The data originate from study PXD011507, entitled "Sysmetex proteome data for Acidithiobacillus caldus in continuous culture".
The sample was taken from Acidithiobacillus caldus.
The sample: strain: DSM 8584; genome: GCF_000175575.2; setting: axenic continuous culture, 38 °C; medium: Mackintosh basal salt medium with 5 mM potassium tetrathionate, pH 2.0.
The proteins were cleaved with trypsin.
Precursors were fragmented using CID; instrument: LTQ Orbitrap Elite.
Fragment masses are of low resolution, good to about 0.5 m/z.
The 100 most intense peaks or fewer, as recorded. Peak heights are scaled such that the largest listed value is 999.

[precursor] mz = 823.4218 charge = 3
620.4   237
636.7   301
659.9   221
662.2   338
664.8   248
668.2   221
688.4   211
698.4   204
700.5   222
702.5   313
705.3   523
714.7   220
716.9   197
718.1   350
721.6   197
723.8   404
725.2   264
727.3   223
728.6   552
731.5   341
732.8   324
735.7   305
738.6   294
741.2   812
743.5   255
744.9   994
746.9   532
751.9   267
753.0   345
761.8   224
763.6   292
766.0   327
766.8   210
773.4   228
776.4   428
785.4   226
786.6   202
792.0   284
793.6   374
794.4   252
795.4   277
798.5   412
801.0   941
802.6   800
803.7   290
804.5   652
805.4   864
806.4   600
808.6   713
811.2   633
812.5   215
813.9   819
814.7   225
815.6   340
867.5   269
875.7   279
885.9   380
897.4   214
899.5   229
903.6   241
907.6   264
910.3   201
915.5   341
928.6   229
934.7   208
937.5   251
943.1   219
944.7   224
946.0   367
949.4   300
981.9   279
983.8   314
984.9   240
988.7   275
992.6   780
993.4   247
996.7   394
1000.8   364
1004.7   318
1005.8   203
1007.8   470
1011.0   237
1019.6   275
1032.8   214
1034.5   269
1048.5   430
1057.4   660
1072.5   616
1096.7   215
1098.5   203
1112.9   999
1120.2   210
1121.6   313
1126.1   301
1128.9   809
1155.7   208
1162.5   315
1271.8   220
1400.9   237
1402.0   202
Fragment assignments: 741.2 y14²⁺, 776.4 y15²⁺, 943.1 y18²⁺, 1007.8 y19²⁺, 1072.5 y20²⁺, 1128.9 y21²⁺, 804.5 b7, 988.7 b9, 899.5 b8-H2O
ID: VLLEEGYIAGIEDDEVGGHPSLR (prob. 90%)
PTMs: none
Elemental formula: C108H170N28O38
Error: +8.3 ppm
Share of listed intensity explained: 13%
Bonds covered: 7 of 22
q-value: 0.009
Protein: Small ribosomal subunit protein uS8 (rpsH, A0A1E7YR32)
Position in protein: 39-61
Precursor neutral mass: 2467.244 Da
Order not fixed by the main ion series: V1-L2, G6-Y7, G10-R23